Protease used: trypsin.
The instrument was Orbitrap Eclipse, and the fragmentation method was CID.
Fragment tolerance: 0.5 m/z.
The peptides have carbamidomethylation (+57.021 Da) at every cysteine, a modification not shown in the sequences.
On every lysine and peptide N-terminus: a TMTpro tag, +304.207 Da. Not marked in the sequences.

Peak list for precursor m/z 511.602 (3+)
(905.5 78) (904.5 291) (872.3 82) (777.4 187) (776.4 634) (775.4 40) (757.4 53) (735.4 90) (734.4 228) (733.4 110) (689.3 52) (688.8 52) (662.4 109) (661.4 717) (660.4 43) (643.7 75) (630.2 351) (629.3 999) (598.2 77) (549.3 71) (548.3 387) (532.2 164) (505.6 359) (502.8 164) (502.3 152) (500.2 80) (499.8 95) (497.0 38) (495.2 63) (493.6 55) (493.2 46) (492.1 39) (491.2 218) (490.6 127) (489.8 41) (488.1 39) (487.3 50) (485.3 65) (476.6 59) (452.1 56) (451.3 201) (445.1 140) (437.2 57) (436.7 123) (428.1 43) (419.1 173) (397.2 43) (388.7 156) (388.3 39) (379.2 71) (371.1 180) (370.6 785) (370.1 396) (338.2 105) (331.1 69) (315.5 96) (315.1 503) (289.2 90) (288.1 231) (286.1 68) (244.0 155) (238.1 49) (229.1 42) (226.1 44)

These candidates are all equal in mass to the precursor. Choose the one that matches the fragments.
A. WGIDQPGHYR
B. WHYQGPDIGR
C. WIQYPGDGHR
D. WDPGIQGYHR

A
b and y ions matched in the spectrum: 16 for A, 3 for B, 1 for C and 5 for D.

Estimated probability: 0.99
Matched peaks:
- 238.1: y3++
- 315.1: y5++
- 338.2: y2+
- 379.2: y6++
- 436.7: y7++
- 491.2: b1+
- 492.1: b1+ 13C
- 505.6: precursor-H2O+++
- 532.2: y4+
- 548.3: b2+
- 549.3: b2+ 13C
- 598.2: b8++
- 629.3: y5+
- 630.2: y5+ 13C
- 661.4: b3+
- 662.4: b3+ 13C
- 757.4: y6+
- 776.4: b4+
- 777.4: b4+ 13C
- 872.3: y7+
- 904.5: b5+
- 905.5: b5+ 13C